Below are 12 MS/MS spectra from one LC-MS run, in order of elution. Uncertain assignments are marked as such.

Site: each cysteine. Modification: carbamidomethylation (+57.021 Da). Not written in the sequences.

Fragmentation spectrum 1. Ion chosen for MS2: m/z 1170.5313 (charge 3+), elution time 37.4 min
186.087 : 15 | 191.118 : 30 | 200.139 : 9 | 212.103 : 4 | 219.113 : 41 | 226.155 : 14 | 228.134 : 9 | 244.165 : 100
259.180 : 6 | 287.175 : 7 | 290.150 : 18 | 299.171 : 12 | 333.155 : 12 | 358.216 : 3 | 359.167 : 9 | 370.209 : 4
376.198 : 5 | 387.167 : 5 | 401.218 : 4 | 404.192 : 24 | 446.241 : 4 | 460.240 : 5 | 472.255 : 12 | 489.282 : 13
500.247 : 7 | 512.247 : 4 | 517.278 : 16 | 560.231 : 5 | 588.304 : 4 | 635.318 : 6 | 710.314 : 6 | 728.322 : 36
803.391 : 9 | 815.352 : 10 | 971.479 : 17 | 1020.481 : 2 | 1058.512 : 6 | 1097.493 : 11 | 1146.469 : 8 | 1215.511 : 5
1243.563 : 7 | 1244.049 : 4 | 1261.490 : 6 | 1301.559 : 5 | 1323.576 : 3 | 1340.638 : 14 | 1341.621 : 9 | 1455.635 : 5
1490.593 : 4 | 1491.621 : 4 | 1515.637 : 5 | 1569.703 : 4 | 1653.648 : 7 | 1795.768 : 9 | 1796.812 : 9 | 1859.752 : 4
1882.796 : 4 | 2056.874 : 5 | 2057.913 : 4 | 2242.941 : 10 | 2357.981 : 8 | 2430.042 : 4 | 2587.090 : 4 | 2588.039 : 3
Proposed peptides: {"AFANIYGTANGESSSPENSRDPN(deam)ASPAGGTQTDPK": "possible, 40%", "AFANIYGTANGESSSPEN(deam)SRDPNASPAGGTQTDPK": "unlikely, 25%", "AFANIYGTAN(deam)GESSSPENSRDPNASPAGGTQTDPK": "unlikely, 10%", "AFANIYGTANGESSSPENSRDPNASPAGGTQTDPK picked at isotope +1": "unlikely, 5%", "anything else": "unlikely, 20%"}
Assigned peaks under the best match: internal AN (186.087), a2 (191.118), internal NI-CO (200.139), b2 (219.113), y2-H2O (226.155), internal NI (228.134), y2 (244.165), b3 (290.150), internal ANI (299.171), internal FAN (333.155), internal SRD (359.167), a4 (376.198), b4-NH3 (387.167), b4 (404.192), internal FANI (446.241), y4 (460.240), a5 (489.282), b5-NH3 (500.247), internal PAGGTQ (512.247), b5 (517.278), y5 (588.304), y8 (803.391), y10 (971.479), y11 (1058.512), y25²⁺ (1244.049), y14 (1341.621), y18-NH3 (1796.812), y24 (2430.042)

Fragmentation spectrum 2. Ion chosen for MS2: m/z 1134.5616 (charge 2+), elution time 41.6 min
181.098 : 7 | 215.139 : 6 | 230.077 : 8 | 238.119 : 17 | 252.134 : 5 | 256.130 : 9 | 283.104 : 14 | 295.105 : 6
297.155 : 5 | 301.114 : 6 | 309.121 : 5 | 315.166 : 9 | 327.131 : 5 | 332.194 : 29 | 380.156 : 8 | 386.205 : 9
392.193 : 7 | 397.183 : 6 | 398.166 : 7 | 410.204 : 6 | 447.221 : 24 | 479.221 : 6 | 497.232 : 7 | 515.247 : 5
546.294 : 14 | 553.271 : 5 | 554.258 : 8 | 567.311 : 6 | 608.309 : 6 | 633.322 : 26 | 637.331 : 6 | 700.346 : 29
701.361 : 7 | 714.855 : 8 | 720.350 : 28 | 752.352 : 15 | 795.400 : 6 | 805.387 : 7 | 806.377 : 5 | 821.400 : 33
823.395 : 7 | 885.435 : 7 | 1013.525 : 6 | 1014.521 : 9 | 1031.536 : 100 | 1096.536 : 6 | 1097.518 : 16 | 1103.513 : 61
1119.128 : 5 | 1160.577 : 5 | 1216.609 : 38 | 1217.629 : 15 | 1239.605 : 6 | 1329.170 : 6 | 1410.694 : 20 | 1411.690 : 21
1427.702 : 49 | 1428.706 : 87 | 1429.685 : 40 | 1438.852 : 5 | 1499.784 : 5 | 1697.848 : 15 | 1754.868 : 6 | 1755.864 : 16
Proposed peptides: {"AN(deam)GGLTGPTAPNGGAPLTSSVDGQK": "likely, 70%", "ANGGLTGPTAPN(deam)GGAPLTSSVDGQK": "unlikely, 15%", "anything else": "unlikely, 15%"}
Assigned peaks under the best match: internal LT (215.139), internal N(deam)GG (230.077), internal TGP-H2O (238.119), internal TGP (256.130), b4-H2O (283.104), b4 (301.114), y3-NH3 (315.166), y3 (332.194), internal PNGGA (397.183), y4 (447.221), b6-H2O (497.232), b6 (515.247), y5 (546.294), b7-H2O (554.258), y6 (633.322), y7 (720.350), b9-H2O (752.352), y8 (821.400), b10-H2O (823.395), y10-H2O (1013.525), y10-NH3 (1014.521), y10 (1031.536), y13 (1216.609), y15-NH3 (1410.694), y15-NH3 isotope (1411.690), y15 (1427.702), b17-H2O (1429.685)

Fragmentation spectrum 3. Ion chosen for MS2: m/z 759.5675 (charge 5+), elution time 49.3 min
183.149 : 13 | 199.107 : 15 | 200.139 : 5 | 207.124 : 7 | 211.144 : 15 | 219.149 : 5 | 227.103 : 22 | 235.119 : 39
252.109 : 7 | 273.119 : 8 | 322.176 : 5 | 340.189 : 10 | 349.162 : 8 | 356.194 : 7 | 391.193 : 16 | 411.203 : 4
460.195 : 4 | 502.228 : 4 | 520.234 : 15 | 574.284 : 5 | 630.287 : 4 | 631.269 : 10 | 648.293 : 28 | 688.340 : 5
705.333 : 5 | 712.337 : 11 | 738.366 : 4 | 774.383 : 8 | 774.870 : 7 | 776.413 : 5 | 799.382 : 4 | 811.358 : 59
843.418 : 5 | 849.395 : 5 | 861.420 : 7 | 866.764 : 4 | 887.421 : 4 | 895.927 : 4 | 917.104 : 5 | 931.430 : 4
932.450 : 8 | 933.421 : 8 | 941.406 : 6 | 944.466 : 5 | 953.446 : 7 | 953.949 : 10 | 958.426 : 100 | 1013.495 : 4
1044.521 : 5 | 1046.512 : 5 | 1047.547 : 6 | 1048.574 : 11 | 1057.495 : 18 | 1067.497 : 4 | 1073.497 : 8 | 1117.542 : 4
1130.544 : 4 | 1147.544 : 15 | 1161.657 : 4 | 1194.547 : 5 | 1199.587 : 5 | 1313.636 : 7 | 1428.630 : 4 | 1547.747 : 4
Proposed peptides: {"LPEPHNLQDLSERLEDDRSPQQHVFYQESER picked at isotope +2": "confident, 98%"}
Mods: none; Elemental formula: C162H247N49O57; Matched intensity: 72%; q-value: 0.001
Assigned peaks: a2 (183.149), internal PE-CO (199.107), internal PH-CO (207.124), b2 (211.144), internal PE (227.103), internal PH (235.119), y4-NH3²⁺ (252.109), b3-H2O (322.176), b3 (340.189), internal PHN (349.162), internal NLQ (356.194), y3 (391.193), y4-H2O (502.228), y4 (520.234), y5-H2O (630.287), y5-NH3 (631.269), y5 (648.293), b6 (688.340), internal PHNLQD (705.333), y6 (811.358), b22³⁺ (866.764), y14-NH3²⁺ (887.421), y14²⁺ (895.927), y7-NH3 (941.406), y15²⁺ (953.446), y15²⁺ isotope (953.949), y7 (958.426), b9 (1044.521), y8 (1057.495), y26³⁺ (1073.497), y9 (1194.547), y12 (1547.747)

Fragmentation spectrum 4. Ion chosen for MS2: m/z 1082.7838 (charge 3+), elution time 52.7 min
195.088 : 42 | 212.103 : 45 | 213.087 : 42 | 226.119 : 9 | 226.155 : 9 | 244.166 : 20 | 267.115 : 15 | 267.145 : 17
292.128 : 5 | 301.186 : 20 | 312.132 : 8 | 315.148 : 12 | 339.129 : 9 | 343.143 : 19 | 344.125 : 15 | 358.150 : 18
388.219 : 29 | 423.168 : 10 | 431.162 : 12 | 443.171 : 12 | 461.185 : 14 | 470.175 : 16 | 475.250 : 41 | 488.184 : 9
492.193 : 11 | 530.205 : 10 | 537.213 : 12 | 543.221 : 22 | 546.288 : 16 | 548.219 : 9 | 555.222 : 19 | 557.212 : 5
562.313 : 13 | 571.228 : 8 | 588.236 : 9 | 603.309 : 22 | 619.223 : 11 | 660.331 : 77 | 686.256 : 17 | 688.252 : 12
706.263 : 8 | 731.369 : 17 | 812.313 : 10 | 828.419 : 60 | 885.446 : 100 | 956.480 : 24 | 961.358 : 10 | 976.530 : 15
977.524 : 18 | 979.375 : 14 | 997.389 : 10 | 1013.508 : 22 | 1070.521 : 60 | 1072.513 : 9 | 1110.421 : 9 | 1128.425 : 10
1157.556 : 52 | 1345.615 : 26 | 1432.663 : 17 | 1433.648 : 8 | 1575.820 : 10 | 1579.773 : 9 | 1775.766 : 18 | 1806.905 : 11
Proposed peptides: {"MYQSMGGGAGGMPGGMPDMSGMSGGAGPAGGASSGPK picked at isotope +1": "confident, 99%"}
Mods: none; Elemental formula: C129H205N39O47S6; Matched intensity: 70%; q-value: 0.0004
Assigned peaks: internal PGG (212.103), internal PD (213.087), internal AGP (226.119), y2-H2O (226.155), y2 (244.166), a2 (267.115), internal YQ (292.128), y3 (301.186), internal GGMP (343.143), internal MPD (344.125), y4 (388.219), b3 (423.168), internal PDMS (431.162), y5 (475.250), internal PDMSG (488.184), b4-H2O (492.193), y6 (546.288), internal PGGMPD (555.222), y7 (603.309), internal PDMSGM (619.223), y8 (660.331), y9 (731.369), b8 (812.313), y10 (828.419), y11 (885.446), y12 (956.480), b11-H2O (979.375), b11 (997.389), y13 (1013.508), y14 (1070.521), b12-H2O (1110.421), b12 (1128.425), y15 (1157.556), y17 (1345.615), y21 (1775.766)

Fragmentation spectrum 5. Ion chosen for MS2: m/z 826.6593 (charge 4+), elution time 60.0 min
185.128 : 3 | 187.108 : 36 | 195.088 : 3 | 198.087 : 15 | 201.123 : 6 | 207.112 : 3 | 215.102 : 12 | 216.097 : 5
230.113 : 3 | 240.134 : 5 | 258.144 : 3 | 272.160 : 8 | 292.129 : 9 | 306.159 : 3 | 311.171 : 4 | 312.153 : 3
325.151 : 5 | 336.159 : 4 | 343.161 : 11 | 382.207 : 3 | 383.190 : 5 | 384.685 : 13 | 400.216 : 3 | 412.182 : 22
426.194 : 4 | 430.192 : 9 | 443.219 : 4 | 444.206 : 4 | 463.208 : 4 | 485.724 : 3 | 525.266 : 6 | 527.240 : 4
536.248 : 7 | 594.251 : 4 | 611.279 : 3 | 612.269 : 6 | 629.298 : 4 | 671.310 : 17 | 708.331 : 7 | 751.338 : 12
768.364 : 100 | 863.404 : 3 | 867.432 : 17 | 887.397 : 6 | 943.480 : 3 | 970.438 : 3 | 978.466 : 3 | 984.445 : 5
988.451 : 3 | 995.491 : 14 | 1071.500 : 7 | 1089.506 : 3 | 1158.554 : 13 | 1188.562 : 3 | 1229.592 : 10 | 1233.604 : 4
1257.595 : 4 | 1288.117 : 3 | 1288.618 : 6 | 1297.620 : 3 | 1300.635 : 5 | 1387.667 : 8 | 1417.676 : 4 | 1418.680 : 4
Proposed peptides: {"DVQSIALPENRDFQTTVSAAYQVPPMHMR picked at isotope +2": "probable, 90%", "DVQSIALPEN(deam)RDFQTTVSAAYQVPPMHMR picked at isotope +1": "unlikely, 5%"}
Mods: none; Elemental formula: C143H225N41O45S2; Matched intensity: 78%; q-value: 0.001
Assigned peaks under the best match: internal IA (185.128), a2 (187.108), internal QS-H2O (198.087), internal SI (201.123), b2 (215.102), internal QS (216.097), internal QT (230.113), internal VSA-H2O (240.134), internal VSA (258.144), internal SIA (272.160), internal YQ (292.129), y2 (306.159), b3-H2O (325.151), y5²⁺ (336.159), b3 (343.161), y6²⁺ (384.685), internal QSIA (400.216), b4-H2O (412.182), y3-NH3 (426.194), b4 (430.192), y3 (443.219), b5-H2O (525.266), internal PPMHM (594.251), internal PENRD (612.269), y5 (671.310), y6-NH3 (751.338), y6 (768.364), y7 (867.432), y8-NH3 (978.466), y8 (995.491), y9 (1158.554), y10 (1229.592), y22²⁺ (1288.117), y22²⁺ isotope (1288.618), y11 (1300.635), y12 (1387.667)

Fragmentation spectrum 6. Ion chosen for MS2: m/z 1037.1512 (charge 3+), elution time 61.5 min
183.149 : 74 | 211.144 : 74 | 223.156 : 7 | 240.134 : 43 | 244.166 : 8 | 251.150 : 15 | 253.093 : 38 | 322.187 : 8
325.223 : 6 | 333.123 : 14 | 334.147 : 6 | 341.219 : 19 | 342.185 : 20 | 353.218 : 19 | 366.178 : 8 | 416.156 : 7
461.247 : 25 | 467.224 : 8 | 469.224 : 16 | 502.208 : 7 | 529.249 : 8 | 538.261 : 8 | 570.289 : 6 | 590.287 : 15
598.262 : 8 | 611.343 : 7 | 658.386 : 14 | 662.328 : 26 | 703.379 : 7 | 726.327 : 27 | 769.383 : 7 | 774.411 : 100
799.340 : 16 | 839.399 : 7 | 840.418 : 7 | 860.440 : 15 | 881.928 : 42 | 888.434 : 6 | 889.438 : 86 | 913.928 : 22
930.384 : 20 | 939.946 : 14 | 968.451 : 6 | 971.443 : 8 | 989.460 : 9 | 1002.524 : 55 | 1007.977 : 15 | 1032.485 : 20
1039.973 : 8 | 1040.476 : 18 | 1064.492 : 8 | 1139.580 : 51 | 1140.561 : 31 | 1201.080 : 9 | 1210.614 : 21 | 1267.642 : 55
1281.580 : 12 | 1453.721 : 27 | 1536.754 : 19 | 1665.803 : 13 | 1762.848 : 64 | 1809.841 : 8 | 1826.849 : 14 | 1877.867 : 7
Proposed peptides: {"AAPLMCTATLHDPEM(ox)WGAHLDALENATR picked at isotope +1": "confident, 99%"}
Mods: oxidation on M15; Elemental formula: C132H206N38O43S3; Matched intensity: 75%; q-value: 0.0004
Assigned peaks: internal PL-CO (183.149), internal PL (211.144), internal LH-CO (223.156), b3 (240.134), internal LH (251.150), internal HD (253.093), internal AHL (322.187), a4 (325.223), internal CTA (333.123), internal PLM (342.185), b4 (353.218), internal LHD (366.178), y4 (461.247), internal TLHD (467.224), y10²⁺ (570.289), y5 (590.287), y6 (703.379), y7 (774.411), y16-CH4SO²⁺ (881.928), y8 (889.438), y16²⁺ (913.928), y17²⁺ (971.443), y26³⁺ (989.460), y9 (1002.524), y18-CH4SO²⁺ (1007.977), y18²⁺ (1039.973), y18²⁺ isotope (1040.476), y10 (1139.580), y11 (1210.614), y12 (1267.642), y13 (1453.721), y14-CH4SO (1536.754), y15-CH4SO (1665.803), y16-CH4SO (1762.848), y16 (1826.849), y17-CH4SO (1877.867)

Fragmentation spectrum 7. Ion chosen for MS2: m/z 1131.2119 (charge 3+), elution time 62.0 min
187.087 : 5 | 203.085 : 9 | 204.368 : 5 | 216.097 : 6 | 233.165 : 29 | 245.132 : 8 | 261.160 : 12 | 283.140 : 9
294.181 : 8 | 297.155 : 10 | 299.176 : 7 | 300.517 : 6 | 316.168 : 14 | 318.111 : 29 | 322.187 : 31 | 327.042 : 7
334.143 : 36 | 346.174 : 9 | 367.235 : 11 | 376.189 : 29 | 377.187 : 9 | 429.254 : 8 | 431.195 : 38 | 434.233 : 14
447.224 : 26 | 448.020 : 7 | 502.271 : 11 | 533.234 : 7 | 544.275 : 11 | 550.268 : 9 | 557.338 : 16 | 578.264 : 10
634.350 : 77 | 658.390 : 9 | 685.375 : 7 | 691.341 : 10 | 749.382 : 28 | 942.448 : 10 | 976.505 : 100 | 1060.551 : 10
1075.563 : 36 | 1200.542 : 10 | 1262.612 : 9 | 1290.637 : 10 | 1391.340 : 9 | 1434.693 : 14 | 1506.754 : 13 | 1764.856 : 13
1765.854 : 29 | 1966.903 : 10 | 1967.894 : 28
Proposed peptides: {"LFDAMLLSTPAGAHSN(deam)GSDAGSNTVGAVDTVATSR": "likely, 65%", "LFDAMLLSTPAGAHSNGSDAGSN(deam)TVGAVDTVATSR": "unlikely, 15%", "anything else": "unlikely, 20%"}
Assigned peaks under the best match: internal AM (203.085), internal NT (216.097), a2 (233.165), internal ML (245.132), b2 (261.160), internal PAGA (297.155), internal AML (316.168), internal DAM (318.111), y3-NH3 (346.174), b3 (376.189), internal AMLL (429.254), internal DAML (431.195), y4 (434.233), b4 (447.224), a5 (550.268), b5 (578.264), y6 (634.350), b6 (691.341), y7 (749.382), y10 (976.505), y11 (1075.563), y26²⁺ (1200.542), y15 (1434.693), y19 (1764.856), y21 (1966.903)

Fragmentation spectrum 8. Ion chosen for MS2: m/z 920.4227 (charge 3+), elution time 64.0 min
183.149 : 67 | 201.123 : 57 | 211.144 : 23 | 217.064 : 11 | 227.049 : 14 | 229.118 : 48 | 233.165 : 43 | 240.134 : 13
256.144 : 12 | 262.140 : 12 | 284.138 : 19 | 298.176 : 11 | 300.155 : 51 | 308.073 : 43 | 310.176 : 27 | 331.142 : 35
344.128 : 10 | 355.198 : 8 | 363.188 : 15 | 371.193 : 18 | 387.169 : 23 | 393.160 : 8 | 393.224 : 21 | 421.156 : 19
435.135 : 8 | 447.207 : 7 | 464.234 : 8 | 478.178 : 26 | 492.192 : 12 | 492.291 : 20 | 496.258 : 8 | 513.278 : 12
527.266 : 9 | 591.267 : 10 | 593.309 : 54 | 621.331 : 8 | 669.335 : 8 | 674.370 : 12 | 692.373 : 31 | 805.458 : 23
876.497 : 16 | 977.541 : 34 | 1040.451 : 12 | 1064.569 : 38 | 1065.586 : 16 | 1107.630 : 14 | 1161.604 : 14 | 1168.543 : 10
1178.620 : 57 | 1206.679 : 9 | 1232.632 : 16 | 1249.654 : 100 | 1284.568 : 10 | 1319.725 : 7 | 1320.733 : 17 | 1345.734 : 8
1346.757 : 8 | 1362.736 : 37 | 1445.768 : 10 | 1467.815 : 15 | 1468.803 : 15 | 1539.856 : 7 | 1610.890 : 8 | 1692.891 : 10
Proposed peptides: {"FIPISGWQGDN(deam)M(ox)IDKSDNMPWYK": "unlikely, 35%", "FIPISGWQGDNM(ox)IDKSDNMPWYK picked at isotope +1": "unlikely, 10%", "FIPISGWQ(deam)GDNM(ox)IDKSDNMPWYK": "unlikely, 10%", "anything else": "possible, 45%"}
Assigned peaks under the best match: a2 (233.165), y2 (310.176), y3 (496.258), y4 (593.309), y8 (1040.451), y9 (1168.543)

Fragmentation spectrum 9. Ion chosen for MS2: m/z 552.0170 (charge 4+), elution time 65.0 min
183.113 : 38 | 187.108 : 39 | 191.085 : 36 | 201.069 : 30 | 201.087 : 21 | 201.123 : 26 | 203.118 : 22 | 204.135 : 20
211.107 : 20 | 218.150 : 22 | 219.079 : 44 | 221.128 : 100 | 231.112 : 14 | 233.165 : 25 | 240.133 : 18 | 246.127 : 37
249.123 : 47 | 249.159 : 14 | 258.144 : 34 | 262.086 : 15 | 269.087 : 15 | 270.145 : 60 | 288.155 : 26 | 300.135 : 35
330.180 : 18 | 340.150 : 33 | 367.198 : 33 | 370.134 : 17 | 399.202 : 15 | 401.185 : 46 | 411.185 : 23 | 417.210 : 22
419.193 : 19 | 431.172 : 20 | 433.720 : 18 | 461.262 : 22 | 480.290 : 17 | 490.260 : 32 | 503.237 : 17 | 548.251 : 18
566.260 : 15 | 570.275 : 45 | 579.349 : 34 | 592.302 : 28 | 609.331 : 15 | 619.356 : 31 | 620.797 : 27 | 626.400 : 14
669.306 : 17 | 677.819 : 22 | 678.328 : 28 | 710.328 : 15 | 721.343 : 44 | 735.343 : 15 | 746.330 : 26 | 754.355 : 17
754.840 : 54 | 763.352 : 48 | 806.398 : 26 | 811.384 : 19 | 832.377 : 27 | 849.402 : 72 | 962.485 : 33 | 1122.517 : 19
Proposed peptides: {"MSVTFIGNNTCIQEMFRR picked at isotope +1": "confident, 99%"}
Mods: only the fixed ones; Elemental formula: C93H150N28O28S3; Matched intensity: 63%; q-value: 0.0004
Assigned peaks: internal VT-H2O (183.113), internal SV (187.108), a2 (191.085), b2-H2O (201.069), internal VT (201.123), b2 (219.079), internal TF-CO (221.128), internal TF-H2O (231.112), internal TF (249.123), internal TC (262.086), internal SVT-H2O (270.145), internal SVT (288.155), b3-H2O (300.135), b4-H2O (401.185), b4 (419.193), y6²⁺ (433.720), y3-NH3 (461.262), y7²⁺ (490.260), b5-H2O (548.251), b5 (566.260), y8²⁺ (570.275), y4-NH3 (592.302), y4 (609.331), y9²⁺ (620.797), y10-NH3²⁺ (669.306), y10²⁺ (677.819), y5-NH3 (721.343), y12-H2O²⁺ (754.355), y12-NH3²⁺ (754.840), y12²⁺ (763.352), y13-NH3²⁺ (811.384), y6-NH3 (849.402), y7-NH3 (962.485), y8-NH3 (1122.517)

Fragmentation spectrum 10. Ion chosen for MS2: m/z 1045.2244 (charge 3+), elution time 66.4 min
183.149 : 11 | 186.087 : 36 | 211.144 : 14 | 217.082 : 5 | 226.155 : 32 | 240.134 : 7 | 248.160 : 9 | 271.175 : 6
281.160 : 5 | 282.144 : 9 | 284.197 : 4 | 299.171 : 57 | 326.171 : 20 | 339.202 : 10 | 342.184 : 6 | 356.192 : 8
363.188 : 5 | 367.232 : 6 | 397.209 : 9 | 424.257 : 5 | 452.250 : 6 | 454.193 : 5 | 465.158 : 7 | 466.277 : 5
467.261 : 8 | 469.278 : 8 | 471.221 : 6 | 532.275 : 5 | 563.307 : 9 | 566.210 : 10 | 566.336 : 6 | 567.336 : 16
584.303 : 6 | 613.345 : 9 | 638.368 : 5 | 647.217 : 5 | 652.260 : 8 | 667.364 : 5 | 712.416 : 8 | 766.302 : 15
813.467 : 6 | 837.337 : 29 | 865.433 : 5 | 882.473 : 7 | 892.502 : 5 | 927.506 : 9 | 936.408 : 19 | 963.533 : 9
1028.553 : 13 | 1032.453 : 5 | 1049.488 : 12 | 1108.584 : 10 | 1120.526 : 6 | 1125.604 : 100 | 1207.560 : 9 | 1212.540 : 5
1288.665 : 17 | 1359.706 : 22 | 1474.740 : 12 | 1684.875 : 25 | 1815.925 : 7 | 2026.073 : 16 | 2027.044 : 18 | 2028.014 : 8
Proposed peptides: {"NAILGIDNAPKPIMPLDAYPTNTVFYKR picked at isotope +1": "confident, 99%"}
Mods: none; Elemental formula: C144H226N36O40S; Matched intensity: 66%; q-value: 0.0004
Assigned peaks: internal PI-CO (183.149), b2 (186.087), internal PI (211.144), internal PK (226.155), a3 (271.175), b3-H2O (281.160), b3-NH3 (282.144), internal ILG (284.197), b3 (299.171), internal PLD (326.171), internal PIM (342.184), internal PLDA (397.209), b5-NH3 (452.250), y3 (466.277), b5 (469.278), y9²⁺ (563.307), internal PKPIM (567.336), y4 (613.345), y5 (712.416), y6 (813.467), b9-NH3 (865.433), b9 (882.473), y7 (927.506), y8 (1028.553), y9-NH3 (1108.584), y9 (1125.604), y10 (1288.665), y11 (1359.706), y12 (1474.740), y14 (1684.875), y15 (1815.925), y17 (2026.073)

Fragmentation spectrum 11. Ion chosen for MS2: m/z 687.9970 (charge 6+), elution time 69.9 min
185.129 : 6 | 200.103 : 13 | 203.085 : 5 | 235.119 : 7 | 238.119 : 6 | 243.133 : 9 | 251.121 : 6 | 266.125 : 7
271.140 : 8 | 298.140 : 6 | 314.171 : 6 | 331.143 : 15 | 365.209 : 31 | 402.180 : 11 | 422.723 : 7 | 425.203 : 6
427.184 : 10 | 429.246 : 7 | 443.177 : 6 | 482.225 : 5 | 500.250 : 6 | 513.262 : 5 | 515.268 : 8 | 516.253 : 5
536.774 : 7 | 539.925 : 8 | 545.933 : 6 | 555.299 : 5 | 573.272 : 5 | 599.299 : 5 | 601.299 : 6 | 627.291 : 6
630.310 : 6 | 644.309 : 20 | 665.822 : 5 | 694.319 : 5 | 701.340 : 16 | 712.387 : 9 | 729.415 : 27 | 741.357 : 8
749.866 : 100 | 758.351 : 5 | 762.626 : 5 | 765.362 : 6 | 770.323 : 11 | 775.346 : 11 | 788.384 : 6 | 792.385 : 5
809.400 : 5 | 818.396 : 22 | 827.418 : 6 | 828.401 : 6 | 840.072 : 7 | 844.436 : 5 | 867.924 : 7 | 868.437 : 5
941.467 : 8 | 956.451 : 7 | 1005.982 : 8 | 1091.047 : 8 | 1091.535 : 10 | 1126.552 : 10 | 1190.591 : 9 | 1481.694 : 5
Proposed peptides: {"MAQALEMFGPTEDALHQAGIEFVHPAEEVEDGNLNRR picked at isotope +1": "confident, 98%"}
Mods: none; Elemental formula: C177H273N51O59S2; Matched intensity: 78%; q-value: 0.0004
Assigned peaks: internal AL (185.129), internal AQ (200.103), b2 (203.085), internal HP (235.119), internal LE (243.133), internal HQ (266.125), internal AQA (271.140), internal PAE (298.140), internal ALE (314.171), b3 (331.143), y6²⁺ (365.209), b4 (402.180), y7²⁺ (422.723), internal PAEE (427.184), internal PTED (443.177), y13³⁺ (500.250), b5 (515.268), y9²⁺ (536.774), y14³⁺ (545.933), y10²⁺ (601.299), b6-NH3 (627.291), b6 (644.309), y11²⁺ (665.822), y12²⁺ (701.340), y6-NH3 (712.387), y6 (729.415), y13-NH3²⁺ (741.357), y13²⁺ (749.866), b7 (775.346), y14-H2O²⁺ (809.400), y14²⁺ (818.396), y7-NH3 (827.418), y7 (844.436), y15²⁺ (867.924), y16²⁺ (941.467), y8-NH3 (956.451), y17²⁺ (1005.982), y19²⁺ (1091.047), y20²⁺ (1126.552), y21²⁺ (1190.591), y13-NH3 (1481.694)

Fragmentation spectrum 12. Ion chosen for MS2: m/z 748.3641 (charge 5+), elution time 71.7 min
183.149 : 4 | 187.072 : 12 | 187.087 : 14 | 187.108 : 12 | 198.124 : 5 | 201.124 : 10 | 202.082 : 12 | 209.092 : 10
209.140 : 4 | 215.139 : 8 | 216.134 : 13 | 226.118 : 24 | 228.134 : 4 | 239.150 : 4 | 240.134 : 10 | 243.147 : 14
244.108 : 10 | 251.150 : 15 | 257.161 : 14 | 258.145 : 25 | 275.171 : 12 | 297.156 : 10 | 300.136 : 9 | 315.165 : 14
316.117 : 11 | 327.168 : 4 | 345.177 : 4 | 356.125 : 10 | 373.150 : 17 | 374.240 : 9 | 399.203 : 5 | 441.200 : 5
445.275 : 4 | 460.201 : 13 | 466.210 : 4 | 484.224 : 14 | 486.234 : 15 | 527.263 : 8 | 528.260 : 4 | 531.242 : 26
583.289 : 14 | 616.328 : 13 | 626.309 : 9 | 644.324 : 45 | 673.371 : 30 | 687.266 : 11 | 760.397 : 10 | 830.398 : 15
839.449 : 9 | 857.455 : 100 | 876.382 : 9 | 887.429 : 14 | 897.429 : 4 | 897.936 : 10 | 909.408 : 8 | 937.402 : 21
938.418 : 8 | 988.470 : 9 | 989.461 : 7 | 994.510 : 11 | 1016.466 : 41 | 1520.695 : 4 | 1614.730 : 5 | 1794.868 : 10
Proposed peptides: {"SKEDAIWGEISVEWAN(deam)KPLDDMDLHPSPMAVQK": "possible, 50%", "SKEDAIWGEISVEWANKPLDDMDLHPSPMAVQK picked at isotope +1": "possible, 40%"}
Assigned peaks under the best match: internal DA (187.072), internal SV (187.108), b2-H2O (198.124), internal IS (201.124), b2 (216.134), internal VQ (228.134), internal WG (244.108), internal LH (251.150), y2-H2O (257.161), y2-NH3 (258.145), y2 (275.171), internal PMA (300.136), internal AN(deam)K (315.165), b3-H2O (327.168), b3 (345.177), internal WGE (373.150), y3 (374.240), internal PMAV (399.203), internal PLDD (441.200), y4 (445.275), b4 (460.201), internal PSPMA (484.224), internal DAIW (486.234), internal PMAVQ (527.263), b5 (531.242), internal PSPMAV (583.289), a6 (616.328), b6-H2O (626.309), b6 (644.324), y6 (673.371), internal PLDDMD (687.266), y7 (760.397), b7 (830.398), y8-H2O (839.449), y8 (857.455), b8 (887.429), y16²⁺ (897.429), a9 (988.470), y9 (994.510), b9 (1016.466)

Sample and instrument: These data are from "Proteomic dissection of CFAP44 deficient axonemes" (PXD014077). The biological source of the sample is Leishmania mexicana MHOM/GT/2001/U1103. Sample conditions: strain: MHOM/GT/2001/U1103 Cas9 T7; material: flagellar skeletons (axonemes) of promastigotes; genotype: parental (Cas9 T7); extract: detergent- and salt-insoluble flagellar skeleton fraction. The proteins had been digested by trypsin. Tandem mass spectra were obtained on Q Exactive by means of HCD fragmentation.